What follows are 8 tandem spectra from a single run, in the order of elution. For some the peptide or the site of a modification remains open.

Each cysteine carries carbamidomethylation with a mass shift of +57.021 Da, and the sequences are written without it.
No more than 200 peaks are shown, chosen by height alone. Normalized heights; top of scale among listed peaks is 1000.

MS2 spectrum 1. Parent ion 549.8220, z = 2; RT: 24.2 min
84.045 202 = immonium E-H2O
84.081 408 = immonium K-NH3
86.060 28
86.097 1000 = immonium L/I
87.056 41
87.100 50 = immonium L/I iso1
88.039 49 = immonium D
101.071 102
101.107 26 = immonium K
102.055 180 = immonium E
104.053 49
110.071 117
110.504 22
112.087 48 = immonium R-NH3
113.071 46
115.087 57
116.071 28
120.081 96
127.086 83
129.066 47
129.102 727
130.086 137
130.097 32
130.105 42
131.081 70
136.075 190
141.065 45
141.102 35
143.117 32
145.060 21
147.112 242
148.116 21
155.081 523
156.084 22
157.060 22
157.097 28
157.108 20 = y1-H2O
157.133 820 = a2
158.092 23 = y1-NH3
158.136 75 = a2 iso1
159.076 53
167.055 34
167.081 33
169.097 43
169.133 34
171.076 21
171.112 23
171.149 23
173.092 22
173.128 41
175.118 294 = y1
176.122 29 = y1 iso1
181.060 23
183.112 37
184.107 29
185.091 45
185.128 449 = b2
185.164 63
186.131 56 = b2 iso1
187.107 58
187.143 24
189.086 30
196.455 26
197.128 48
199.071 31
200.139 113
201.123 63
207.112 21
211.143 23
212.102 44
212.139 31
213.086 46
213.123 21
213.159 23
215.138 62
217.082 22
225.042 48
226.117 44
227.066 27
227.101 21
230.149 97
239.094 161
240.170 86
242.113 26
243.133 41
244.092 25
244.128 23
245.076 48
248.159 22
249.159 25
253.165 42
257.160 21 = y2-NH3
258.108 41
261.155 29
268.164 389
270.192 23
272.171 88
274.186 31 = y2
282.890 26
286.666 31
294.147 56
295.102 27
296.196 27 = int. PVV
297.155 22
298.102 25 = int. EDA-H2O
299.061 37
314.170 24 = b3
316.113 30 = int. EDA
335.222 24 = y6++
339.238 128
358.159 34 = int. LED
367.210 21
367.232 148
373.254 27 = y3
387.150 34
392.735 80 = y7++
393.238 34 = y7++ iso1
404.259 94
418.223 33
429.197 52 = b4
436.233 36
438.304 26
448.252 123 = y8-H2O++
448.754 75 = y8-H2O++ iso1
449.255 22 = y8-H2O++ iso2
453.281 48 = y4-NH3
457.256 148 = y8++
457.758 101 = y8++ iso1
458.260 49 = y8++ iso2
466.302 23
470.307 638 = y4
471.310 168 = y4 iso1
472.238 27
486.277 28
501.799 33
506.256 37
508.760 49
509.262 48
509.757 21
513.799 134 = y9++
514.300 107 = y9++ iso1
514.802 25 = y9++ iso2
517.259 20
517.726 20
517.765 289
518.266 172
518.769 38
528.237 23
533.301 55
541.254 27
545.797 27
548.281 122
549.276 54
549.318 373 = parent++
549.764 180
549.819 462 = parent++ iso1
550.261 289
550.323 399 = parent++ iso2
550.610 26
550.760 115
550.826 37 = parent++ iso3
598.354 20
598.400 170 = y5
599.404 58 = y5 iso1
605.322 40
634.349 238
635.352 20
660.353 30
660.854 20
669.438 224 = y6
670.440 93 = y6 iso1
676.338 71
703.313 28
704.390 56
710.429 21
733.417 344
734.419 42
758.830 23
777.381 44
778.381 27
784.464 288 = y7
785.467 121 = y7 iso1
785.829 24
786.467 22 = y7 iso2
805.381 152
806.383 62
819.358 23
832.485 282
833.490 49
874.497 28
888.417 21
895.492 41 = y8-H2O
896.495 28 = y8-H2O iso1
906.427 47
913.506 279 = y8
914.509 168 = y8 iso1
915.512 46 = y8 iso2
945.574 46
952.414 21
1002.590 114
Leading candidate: ALEDAKPVVR at M+1
Posterior probability: 99%
Chemical formula: C48H84N14O15 | Monoisotopic mass: 1096.6241 Da | Precursor neutral mass: 1097.629 Da (M+1 peak) | Order not fixed by the main ion series: none

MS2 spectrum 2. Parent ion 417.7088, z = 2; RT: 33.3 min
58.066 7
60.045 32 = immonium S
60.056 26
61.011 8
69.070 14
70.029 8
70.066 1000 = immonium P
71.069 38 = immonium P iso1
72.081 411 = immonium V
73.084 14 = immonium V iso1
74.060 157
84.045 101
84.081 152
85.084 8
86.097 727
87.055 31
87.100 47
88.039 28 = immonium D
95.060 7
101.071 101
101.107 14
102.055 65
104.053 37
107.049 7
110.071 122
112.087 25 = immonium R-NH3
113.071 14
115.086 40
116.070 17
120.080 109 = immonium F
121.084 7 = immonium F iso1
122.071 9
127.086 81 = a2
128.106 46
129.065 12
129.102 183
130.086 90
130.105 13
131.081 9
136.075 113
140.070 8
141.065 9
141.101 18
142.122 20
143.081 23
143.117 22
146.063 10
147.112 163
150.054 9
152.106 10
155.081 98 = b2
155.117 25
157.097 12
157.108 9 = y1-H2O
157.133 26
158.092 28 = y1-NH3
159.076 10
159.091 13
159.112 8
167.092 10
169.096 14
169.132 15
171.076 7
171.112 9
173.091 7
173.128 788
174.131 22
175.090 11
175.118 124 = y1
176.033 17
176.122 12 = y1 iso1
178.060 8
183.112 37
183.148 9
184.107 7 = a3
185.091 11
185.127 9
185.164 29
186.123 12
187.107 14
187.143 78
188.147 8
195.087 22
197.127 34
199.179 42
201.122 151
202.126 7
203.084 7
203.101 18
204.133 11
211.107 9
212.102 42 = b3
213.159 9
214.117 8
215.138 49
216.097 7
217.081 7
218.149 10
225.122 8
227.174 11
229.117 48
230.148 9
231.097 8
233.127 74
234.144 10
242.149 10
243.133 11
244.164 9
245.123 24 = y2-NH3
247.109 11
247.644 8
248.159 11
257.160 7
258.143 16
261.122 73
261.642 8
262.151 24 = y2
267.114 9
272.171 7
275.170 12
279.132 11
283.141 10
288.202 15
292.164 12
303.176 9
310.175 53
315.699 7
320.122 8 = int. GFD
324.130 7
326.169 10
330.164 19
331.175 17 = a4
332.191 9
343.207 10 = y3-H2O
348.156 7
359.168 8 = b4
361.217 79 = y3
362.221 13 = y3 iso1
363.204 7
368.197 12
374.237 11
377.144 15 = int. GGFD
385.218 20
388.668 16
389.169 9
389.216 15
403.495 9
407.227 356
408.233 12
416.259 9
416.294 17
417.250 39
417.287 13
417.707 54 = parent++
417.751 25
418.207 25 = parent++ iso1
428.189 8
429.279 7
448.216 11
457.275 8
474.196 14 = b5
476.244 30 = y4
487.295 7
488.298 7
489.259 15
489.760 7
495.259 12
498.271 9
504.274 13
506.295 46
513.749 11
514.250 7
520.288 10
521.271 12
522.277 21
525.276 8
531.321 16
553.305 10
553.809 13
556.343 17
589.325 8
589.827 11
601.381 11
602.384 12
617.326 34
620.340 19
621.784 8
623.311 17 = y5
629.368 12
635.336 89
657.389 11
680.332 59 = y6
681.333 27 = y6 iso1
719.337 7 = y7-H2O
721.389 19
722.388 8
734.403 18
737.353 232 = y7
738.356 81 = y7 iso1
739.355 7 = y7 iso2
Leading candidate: PGGFDVSR
Posterior probability: 95%
Chemical formula: C36H55N11O12 | Monoisotopic mass: 833.4032 Da | Protein match: DNA helicase (XRCC6, A0A671TZ73) | Precursor neutral mass: 833.403 Da | Order not fixed by the main ion series: none

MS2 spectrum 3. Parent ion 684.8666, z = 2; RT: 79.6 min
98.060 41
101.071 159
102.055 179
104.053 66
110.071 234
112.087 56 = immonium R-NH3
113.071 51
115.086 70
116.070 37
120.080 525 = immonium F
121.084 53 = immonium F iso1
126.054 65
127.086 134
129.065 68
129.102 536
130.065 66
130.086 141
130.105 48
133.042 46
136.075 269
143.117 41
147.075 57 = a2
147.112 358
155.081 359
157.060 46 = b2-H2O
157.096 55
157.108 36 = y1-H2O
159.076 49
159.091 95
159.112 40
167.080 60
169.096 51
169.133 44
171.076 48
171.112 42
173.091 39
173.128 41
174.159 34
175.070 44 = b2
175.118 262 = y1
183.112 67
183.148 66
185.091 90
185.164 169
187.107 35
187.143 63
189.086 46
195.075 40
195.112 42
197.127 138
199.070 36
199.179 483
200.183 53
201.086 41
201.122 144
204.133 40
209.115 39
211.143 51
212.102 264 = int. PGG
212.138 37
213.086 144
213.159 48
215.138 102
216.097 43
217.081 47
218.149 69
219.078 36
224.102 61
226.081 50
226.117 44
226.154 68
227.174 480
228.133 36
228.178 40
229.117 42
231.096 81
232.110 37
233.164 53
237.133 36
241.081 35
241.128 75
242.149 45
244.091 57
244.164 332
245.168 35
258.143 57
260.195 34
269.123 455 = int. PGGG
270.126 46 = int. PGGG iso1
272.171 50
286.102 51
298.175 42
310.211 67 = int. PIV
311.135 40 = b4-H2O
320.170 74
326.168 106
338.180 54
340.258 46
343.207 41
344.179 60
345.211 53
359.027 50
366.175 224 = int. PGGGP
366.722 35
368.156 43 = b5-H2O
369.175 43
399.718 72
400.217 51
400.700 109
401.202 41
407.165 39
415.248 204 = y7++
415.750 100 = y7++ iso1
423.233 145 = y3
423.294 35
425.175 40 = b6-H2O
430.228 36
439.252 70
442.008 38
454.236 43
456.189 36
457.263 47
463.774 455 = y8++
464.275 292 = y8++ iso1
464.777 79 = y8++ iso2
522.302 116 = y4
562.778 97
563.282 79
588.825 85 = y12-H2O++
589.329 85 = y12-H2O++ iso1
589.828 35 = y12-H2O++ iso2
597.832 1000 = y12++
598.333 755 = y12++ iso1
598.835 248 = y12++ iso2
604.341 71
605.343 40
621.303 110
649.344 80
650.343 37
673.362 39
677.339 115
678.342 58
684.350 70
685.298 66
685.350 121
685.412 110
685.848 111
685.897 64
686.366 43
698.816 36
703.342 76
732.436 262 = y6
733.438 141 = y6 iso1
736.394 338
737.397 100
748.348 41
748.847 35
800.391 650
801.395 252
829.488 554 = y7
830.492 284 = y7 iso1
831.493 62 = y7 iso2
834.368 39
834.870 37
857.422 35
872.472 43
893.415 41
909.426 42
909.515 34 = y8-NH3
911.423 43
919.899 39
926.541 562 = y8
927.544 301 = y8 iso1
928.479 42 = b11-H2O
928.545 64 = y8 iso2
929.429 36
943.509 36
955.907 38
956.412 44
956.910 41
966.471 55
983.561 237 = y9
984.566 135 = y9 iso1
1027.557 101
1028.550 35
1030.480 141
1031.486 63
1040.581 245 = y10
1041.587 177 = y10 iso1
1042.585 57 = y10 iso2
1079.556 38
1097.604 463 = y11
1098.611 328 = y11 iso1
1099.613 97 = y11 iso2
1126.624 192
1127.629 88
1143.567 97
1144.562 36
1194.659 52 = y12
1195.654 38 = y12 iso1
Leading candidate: SSPGGGPPPIVTFR
Posterior probability: 99%
Chemical formula: C62H97N17O18 | Monoisotopic mass: 1367.7197 Da | Precursor neutral mass: 1367.719 Da | Order not fixed by the main ion series: P9-I10, T12-F13

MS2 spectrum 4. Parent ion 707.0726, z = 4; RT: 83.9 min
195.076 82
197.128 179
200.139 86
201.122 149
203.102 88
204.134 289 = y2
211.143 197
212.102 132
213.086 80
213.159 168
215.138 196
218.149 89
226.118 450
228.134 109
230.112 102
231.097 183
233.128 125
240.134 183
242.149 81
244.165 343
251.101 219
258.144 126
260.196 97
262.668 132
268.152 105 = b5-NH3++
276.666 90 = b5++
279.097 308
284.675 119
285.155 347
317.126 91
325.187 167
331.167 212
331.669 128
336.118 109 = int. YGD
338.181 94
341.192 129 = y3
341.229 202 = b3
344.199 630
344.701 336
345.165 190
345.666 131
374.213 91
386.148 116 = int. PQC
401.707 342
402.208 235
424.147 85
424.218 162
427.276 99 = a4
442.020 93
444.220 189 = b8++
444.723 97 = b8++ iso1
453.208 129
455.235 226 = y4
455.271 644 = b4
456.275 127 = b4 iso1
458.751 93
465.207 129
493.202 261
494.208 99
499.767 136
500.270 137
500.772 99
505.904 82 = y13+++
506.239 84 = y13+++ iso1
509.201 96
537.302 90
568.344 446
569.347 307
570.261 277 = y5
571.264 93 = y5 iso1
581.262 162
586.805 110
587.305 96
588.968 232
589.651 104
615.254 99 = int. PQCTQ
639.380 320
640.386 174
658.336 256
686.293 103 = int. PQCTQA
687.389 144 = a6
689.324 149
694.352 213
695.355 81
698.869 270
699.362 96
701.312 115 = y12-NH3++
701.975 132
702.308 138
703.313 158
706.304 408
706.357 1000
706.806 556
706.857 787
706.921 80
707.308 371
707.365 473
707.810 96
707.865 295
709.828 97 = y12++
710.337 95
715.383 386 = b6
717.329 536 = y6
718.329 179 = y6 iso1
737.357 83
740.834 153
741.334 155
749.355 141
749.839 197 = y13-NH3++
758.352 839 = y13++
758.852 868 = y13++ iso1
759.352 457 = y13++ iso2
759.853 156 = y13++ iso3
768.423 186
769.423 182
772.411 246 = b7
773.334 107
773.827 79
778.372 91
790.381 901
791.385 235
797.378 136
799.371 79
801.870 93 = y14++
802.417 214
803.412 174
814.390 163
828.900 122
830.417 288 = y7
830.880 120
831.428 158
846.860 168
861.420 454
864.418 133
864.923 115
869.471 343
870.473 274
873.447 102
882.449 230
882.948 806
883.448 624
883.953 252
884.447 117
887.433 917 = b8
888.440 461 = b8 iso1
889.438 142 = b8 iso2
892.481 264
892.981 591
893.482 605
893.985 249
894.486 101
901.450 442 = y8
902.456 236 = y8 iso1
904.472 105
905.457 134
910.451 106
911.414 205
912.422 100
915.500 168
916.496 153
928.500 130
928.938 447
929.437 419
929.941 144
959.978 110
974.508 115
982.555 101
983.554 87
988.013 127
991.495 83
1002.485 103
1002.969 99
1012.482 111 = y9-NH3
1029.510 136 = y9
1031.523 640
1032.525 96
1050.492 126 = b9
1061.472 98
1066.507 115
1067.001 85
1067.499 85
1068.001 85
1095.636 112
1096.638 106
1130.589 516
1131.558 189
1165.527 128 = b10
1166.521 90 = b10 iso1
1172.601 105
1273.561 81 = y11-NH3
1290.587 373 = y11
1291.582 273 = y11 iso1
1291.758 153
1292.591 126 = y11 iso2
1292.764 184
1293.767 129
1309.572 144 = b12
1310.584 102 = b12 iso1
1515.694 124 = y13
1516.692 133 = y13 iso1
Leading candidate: ALRNPYGDYDGSPQCTQALFDNHGK at M+1
Posterior probability: 95%
Chemical formula: C121H178N36O41S | Monoisotopic mass: 2823.2671 Da | Protein match: Glutathione S-transferase LANCL1 (LANCL1, A0A671WZI2) | Precursor neutral mass: 2824.261 Da (M+1 peak) | Order not fixed by the main ion series: A1-R3, C15-T16, G24-K25

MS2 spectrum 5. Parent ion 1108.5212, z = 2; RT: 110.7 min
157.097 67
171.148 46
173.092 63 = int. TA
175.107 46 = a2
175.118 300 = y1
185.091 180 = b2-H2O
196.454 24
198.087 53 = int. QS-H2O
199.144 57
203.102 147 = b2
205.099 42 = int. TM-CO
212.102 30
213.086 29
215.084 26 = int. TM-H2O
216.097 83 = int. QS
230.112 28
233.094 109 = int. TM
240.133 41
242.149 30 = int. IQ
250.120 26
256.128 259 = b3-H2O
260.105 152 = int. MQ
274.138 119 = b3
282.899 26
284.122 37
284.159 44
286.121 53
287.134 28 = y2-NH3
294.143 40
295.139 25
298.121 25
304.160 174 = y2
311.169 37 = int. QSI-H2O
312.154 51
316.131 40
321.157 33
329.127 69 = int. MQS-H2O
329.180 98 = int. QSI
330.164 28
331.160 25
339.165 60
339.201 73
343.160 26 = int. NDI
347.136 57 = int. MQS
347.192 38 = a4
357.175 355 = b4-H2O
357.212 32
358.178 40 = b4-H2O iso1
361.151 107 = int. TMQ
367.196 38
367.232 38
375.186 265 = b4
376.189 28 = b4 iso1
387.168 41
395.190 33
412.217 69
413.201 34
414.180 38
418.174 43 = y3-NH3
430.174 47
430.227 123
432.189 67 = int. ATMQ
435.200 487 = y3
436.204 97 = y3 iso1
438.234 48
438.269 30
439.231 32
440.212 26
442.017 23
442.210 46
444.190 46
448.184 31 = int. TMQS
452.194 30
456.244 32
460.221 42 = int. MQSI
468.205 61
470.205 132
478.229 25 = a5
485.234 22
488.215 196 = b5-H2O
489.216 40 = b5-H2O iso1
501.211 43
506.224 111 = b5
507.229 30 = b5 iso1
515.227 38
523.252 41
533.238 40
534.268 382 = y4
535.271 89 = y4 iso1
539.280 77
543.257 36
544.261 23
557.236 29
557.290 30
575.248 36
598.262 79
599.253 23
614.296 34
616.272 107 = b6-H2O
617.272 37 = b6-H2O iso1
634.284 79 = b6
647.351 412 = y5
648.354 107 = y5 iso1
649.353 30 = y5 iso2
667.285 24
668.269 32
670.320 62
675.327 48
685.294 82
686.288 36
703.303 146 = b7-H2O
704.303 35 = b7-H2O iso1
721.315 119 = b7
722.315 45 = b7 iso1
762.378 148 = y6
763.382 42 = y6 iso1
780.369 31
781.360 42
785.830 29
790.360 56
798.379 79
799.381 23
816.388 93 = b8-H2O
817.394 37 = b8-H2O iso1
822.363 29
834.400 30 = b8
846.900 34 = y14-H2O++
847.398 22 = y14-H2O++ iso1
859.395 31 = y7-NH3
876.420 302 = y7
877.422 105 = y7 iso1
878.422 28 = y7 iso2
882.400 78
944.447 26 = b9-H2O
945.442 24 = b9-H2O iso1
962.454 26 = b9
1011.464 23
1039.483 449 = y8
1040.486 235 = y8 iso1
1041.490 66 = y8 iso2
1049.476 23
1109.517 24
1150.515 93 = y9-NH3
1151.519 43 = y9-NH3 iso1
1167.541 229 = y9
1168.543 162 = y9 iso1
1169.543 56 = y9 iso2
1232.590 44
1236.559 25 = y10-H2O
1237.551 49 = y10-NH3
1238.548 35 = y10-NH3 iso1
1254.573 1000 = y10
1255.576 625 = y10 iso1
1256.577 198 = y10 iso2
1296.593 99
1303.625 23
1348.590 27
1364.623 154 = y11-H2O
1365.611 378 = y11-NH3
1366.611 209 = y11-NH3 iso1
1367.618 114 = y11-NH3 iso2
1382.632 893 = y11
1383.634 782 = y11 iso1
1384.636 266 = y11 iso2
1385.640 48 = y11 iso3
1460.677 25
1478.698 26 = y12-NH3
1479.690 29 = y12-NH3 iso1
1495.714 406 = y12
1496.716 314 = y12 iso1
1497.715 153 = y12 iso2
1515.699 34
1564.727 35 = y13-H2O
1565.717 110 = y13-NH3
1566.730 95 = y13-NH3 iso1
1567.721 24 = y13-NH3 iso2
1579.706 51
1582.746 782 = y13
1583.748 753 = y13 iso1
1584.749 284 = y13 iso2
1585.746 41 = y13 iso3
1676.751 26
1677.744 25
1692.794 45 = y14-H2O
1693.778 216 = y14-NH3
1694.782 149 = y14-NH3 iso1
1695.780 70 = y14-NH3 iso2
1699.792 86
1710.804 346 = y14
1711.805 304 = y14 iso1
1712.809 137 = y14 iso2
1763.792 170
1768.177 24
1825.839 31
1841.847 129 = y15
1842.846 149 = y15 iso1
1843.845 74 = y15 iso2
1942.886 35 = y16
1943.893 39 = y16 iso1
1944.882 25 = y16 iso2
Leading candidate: TTATMQSIQSQYNDIVMER
Posterior probability: 75%
Precursor neutral mass: 2215.028 Da

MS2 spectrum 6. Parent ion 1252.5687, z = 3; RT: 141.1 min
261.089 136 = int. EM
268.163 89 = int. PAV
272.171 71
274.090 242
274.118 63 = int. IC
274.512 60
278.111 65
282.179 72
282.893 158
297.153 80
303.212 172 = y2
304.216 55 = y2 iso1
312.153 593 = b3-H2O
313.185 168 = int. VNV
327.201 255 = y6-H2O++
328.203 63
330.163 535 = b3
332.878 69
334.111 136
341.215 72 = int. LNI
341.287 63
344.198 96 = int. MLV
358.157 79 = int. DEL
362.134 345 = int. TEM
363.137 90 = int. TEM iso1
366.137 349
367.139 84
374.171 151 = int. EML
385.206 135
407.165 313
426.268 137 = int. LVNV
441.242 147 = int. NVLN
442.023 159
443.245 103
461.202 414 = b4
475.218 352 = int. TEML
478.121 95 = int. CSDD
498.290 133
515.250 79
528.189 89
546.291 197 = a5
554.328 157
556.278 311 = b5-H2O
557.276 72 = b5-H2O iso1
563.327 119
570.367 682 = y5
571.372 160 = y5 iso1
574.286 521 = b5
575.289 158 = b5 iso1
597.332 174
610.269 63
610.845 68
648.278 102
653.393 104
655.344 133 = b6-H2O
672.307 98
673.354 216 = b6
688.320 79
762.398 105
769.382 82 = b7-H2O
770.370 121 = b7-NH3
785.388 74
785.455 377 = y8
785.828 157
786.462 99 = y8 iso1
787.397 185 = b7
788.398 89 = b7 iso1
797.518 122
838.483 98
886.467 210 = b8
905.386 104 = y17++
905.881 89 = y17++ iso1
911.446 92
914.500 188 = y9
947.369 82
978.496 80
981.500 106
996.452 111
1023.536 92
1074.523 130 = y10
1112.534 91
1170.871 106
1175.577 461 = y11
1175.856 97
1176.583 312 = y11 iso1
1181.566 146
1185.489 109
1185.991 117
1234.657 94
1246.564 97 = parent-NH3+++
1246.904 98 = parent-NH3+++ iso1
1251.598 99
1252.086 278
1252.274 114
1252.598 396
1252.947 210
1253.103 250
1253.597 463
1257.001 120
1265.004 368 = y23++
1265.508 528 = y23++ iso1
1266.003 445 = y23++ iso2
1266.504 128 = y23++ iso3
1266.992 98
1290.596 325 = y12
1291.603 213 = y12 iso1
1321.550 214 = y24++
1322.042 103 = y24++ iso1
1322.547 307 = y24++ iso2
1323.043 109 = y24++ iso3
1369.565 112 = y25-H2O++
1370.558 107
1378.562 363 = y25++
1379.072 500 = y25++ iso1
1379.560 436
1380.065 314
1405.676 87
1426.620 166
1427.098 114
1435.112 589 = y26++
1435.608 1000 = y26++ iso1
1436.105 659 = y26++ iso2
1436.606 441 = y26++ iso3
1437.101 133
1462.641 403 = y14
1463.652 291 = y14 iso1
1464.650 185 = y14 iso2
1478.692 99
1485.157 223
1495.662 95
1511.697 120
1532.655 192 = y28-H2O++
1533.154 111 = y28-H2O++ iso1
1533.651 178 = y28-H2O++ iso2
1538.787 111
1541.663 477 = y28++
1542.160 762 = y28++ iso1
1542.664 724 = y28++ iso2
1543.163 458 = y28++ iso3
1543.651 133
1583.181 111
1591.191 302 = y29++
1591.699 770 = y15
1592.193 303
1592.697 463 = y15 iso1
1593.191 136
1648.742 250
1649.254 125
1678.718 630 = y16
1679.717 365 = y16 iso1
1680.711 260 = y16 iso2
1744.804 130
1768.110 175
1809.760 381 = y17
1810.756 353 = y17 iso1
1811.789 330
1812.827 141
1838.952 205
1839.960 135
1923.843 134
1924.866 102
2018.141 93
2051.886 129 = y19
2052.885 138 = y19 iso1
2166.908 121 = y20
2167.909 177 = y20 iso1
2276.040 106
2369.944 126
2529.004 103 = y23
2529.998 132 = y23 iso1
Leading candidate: VTEMLVNVLNICSDDELMSEGDDTCEGGTPAVRK at M+1
Posterior probability: 99%
Chemical formula: C152H252N42O60S4 | Monoisotopic mass: 3753.6842 Da | Precursor neutral mass: 3754.684 Da (M+1 peak) | Order not fixed by the main ion series: V1-E3, C12-D14, E16-L17, G21-D22, G27-T29, P30-V32, R33-K34

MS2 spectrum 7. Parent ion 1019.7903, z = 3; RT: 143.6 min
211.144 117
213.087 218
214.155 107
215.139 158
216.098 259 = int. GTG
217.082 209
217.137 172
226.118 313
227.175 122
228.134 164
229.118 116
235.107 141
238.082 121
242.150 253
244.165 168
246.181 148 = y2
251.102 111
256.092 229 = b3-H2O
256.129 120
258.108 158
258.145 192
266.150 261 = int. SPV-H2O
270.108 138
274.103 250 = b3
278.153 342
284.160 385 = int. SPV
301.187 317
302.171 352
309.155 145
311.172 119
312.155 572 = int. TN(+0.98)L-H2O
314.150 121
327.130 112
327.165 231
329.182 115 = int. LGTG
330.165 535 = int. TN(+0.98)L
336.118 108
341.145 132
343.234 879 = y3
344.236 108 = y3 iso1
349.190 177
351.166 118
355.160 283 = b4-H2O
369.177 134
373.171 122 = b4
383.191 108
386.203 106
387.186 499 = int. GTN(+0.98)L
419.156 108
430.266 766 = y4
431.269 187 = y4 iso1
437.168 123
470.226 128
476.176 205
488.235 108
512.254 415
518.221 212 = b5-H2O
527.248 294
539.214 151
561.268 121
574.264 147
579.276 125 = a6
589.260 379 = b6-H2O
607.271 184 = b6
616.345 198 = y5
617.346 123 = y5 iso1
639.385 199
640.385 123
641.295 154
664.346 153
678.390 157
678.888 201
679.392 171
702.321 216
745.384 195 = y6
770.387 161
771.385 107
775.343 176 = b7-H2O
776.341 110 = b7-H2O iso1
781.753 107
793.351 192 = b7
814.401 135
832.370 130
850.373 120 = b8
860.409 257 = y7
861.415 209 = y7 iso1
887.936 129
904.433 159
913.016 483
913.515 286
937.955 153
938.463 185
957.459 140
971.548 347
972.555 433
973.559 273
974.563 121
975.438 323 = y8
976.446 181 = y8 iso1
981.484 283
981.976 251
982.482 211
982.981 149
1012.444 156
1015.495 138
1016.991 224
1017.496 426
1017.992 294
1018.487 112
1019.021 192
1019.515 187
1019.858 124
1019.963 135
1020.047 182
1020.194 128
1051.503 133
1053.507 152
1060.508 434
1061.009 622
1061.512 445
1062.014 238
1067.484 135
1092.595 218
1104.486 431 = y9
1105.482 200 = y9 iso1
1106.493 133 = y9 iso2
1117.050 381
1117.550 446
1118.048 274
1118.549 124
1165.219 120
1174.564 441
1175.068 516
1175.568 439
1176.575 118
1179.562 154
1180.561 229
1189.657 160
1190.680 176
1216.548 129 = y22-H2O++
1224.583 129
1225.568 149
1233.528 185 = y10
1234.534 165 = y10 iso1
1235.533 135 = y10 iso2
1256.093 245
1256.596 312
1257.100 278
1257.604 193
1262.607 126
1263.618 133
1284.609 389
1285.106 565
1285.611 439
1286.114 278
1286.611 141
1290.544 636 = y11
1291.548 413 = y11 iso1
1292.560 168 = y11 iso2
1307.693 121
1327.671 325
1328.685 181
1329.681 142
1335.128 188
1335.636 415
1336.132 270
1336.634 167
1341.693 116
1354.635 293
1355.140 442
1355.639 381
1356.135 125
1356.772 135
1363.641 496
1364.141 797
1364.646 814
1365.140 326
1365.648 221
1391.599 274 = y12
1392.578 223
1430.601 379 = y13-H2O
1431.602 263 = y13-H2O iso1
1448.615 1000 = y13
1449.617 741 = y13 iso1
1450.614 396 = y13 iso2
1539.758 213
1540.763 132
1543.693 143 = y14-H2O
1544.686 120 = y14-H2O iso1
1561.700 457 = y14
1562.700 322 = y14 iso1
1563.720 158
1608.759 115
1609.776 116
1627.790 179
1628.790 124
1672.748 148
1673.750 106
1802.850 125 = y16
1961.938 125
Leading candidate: EGSVYAWGMGTN(+0.98)LQLGTGEEDDEWSPVK at M+1
Posterior probability: 50%
Could also be: EGSVYAWGMGTNLQLGTGEEDDEWSPVK at M+2 [30%]; EGSVYAWGMGTNLQ(+0.98)LGTGEEDDEWSPVK at M+1 [5%]
The extra dalton could be deamidation or an isotope peak.
Protein match: Regulator of chromosome condensation 1 (RCC1, A0A671W5U6) | Precursor neutral mass: 3056.349 Da (M+1 peak)

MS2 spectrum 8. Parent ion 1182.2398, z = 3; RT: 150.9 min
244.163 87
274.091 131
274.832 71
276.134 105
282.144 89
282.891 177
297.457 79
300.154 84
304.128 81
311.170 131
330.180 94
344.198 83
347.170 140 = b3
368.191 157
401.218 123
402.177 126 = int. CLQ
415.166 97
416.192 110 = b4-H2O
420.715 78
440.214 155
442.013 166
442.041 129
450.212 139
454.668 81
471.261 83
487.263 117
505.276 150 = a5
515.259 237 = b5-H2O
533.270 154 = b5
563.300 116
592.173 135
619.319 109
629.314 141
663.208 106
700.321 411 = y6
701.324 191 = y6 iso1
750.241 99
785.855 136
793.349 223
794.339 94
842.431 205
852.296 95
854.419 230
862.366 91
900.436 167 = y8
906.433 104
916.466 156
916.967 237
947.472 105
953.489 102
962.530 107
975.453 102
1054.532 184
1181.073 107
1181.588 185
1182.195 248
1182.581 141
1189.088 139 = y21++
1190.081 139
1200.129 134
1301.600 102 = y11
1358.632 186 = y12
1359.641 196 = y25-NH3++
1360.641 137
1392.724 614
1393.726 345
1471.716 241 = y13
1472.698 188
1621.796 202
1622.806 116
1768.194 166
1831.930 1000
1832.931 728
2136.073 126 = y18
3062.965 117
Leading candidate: AFQSVFETVASPGSPYYQLLGCLQSIHQDTSL at M+1
Posterior probability: 85%
Chemical formula: C159H239N39O51S | Monoisotopic mass: 3542.7028 Da | Protein match: Huntingtin (HTT, A0A671YLK0) | Precursor neutral mass: 3543.698 Da (M+1 peak) | Order not fixed by the main ion series: A1-Q3, S4-V5, F6-S11, P12-S14, P15-L19, C22-Q24, S25-I26, H27-L32

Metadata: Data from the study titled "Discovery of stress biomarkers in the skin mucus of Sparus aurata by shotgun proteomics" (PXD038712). Taxonomy: Sparus aurata. Sample conditions: material: skin mucus; treatment: hypoxia. The protease used was trypsin. Mass spectrometer used: Q Exactive.